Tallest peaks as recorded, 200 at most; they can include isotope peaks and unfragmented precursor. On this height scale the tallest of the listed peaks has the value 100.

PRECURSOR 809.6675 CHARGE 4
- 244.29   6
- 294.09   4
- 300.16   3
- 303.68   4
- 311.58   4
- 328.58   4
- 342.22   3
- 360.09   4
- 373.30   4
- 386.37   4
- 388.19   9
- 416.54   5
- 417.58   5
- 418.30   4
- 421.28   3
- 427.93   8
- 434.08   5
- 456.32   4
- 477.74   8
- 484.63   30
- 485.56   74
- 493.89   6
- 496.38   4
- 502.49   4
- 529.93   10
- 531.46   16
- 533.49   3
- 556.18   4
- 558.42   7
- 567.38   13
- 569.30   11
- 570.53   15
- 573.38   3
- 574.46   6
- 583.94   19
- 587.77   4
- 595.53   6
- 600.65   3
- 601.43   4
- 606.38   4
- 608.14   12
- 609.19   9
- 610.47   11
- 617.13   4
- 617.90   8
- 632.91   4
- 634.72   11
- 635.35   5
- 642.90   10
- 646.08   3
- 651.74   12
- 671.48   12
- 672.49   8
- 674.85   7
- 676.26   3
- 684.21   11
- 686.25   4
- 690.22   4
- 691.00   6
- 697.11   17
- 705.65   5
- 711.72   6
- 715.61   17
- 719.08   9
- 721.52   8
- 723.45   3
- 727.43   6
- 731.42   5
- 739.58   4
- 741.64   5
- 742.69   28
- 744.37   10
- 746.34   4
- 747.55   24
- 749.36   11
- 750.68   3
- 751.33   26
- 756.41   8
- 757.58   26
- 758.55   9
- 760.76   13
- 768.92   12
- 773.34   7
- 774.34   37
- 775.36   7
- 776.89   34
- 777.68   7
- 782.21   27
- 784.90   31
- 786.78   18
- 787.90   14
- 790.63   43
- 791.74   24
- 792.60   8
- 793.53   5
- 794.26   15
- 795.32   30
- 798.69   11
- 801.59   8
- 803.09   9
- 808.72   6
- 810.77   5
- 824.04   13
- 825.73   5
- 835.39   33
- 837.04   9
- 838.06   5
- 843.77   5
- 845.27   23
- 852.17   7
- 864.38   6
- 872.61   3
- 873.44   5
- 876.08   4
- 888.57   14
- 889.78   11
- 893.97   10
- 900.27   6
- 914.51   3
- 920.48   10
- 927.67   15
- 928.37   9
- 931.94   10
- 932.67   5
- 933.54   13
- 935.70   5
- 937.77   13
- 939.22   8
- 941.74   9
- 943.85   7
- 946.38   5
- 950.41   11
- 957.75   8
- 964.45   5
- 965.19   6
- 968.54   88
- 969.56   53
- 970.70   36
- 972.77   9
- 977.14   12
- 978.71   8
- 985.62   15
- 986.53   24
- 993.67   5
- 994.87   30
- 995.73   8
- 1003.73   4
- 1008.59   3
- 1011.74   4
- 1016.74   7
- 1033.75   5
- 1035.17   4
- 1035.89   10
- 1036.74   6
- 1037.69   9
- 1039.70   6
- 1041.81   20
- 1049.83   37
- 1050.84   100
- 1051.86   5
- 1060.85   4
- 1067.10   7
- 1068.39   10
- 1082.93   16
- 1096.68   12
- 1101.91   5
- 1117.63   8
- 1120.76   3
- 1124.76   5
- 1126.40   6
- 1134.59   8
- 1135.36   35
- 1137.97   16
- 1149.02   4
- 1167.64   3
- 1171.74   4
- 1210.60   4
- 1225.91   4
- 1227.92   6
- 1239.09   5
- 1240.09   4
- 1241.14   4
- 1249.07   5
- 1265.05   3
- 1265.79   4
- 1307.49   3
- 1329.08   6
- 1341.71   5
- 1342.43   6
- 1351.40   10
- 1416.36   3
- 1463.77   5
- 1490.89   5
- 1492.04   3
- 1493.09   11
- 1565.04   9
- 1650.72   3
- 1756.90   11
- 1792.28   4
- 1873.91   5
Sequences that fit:
  APSAEVEM(ox)TAYVILAHVTAQPAPNPEDLKR picked at isotope +1 | fair, 65%
  APSAEVEM(ox)TAYVILAHVTAQPAPN(deam)PEDLKR | speculative, 15%
Observed mass: 3234.641 Da (M+1 peak)
Identified fragments (first sequence): y(4) (531.46), y(6) +PE (757.58), y(8) +PN (968.54), y(9) +A (1039.70), y(13)++ (719.08), y(15)++ +HV (837.04), y(16)++ +A (872.61), y(18)++ +IL (985.62), y(19)++ +V (1035.17), b(5) (456.32), b(7) +VE (684.21), b(15)++ (782.21), b(20)++ (1049.83), b(18)-H2O++ (941.74), b(18)++ or y(8)-H2O (950.41), y(6) 13C (758.55), y(8) 13C (969.56)

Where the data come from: The origin of the sample is Homo sapiens. Digested with trypsin. Setup: LTQ Orbitrap Velos, CID. Fragment masses are of low resolution, good to about 0.5 m/z.